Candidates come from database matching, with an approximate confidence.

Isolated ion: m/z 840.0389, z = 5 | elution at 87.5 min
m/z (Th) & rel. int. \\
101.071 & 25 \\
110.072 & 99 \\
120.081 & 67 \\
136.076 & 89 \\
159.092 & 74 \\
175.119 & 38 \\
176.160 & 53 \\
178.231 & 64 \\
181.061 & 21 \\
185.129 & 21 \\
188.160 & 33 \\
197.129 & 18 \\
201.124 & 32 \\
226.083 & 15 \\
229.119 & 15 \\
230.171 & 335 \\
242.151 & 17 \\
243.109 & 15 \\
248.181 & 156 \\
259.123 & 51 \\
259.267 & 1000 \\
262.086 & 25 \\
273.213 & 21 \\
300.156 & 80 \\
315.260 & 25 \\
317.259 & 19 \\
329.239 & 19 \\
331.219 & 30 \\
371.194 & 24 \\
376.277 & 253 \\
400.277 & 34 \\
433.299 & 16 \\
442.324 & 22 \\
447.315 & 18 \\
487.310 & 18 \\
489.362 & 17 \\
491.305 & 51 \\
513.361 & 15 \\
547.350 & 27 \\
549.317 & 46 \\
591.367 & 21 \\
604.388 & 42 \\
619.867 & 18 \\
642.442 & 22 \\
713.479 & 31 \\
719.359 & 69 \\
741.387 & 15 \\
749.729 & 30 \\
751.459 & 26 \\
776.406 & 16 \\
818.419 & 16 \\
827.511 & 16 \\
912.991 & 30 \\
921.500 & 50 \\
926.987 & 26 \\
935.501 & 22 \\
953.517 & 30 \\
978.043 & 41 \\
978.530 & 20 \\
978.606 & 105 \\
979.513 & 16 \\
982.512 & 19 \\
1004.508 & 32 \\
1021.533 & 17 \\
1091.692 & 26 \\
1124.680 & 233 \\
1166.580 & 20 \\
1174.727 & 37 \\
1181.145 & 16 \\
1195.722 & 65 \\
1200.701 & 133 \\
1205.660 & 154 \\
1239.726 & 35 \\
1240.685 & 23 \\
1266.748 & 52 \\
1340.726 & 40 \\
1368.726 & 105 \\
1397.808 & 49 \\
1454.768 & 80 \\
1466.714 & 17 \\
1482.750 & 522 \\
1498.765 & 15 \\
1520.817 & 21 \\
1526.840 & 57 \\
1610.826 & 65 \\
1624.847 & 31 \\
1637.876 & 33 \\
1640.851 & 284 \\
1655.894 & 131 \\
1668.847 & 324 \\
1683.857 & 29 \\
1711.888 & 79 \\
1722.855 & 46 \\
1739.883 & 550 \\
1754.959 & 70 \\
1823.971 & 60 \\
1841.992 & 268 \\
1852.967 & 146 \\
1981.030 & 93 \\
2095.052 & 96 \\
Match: [+229.1629]-TWSDEK[+229.1629]YNWALQNM[+15.9949]ISVEESK[+229.1629]DSFLDK[+229.1629]
Probability correct: 99%
PTMs: a TMT 6/10/11-plex tag on the N-terminus, a TMT 6/10/11-plex tag on K6, oxidation on M14, a TMT 6/10/11-plex tag on K21 and a TMT 6/10/11-plex tag on K27
Formula: C177[13C]16H295N39[15N]4O58S
Calculated mass: 4195.1595 Da
Error: -0.3 ppm
Backbone bonds with an ion: 20 of 26
From protein: Spore coat protein S (cotS, P46914)
Protein's organism: Bacillus subtilis
Order not shown by the fragments: W2-D4, E5-K6, N8-W9, S20-K21, D22-S23
Marked peaks:
101.071 → imm. Q
120.081 → imm. F
136.076 → imm. Y
159.092 → imm. W
185.129 → internal-AL
201.124 → internal-IS
229.119 → internal-VE
230.171 → tag ion
242.151 → internal-LQ
243.109 → internal-QN
262.086 → internal-NM[+15.9949]
331.219 → b1
376.277 → y1
487.310 → internal-EK[+229.1629]
491.305 → y2
604.388 → y3
719.359 → b4
751.459 → y4
912.991 → y12-NH3²⁺
921.500 → y12²⁺
926.987 → b11²⁺
935.501 → y6-H2O
953.517 → y6
978.043 → y13²⁺
982.512 → b12-NH3²⁺
1205.660 → b6
1340.726 → a7
1368.726 → b7
1397.808 → y8
1526.840 → y9
1637.876 → y10-H2O
1640.851 → a9
1655.894 → y10
1668.847 → b9
1711.888 → a10
1722.855 → b10-NH3
1739.883 → b10
1754.959 → y11
1823.971 → y12-H2O
1841.992 → y12
1852.967 → b11
1981.030 → b12
2095.052 → b13

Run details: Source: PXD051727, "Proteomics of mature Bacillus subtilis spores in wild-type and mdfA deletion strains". The sample originates from Bacillus subtilis PY79. Recorded for this sample: strain: PY79; material: mature spores; extract: high pH reversed-phase peptide fraction; fraction: 5. Protease used: trypsin. Measurements were performed with Orbitrap Fusion as the instrument.